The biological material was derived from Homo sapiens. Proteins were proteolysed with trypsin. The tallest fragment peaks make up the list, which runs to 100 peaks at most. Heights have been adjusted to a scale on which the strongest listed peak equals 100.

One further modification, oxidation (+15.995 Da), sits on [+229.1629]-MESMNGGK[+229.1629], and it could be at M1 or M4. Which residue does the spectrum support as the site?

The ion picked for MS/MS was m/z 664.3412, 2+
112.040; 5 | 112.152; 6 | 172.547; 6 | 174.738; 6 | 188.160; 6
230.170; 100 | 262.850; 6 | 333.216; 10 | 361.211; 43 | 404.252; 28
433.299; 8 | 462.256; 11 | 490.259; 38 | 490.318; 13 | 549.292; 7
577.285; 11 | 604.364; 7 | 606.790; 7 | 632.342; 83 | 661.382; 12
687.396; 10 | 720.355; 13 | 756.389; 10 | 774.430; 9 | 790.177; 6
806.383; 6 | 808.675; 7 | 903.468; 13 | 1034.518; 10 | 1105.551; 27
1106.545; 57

The modification must be on M4, not on M1, to fit b1 at 361.211, b2 at 490.259 and b3 at 577.285. Localized to M4: [+229.1629]-MESM[+15.9949]NGGK[+229.1629].

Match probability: 0.99
Marked peaks:
230.170 intact tag
333.216 a1
361.211 b1
433.299 y2
462.256 a2
490.259 b2
490.318 y3
549.292 a3
577.285 b3
604.364 y4
632.342 precursor-CH4SO^2
687.396 y5-CH4SO
774.430 y6-CH4SO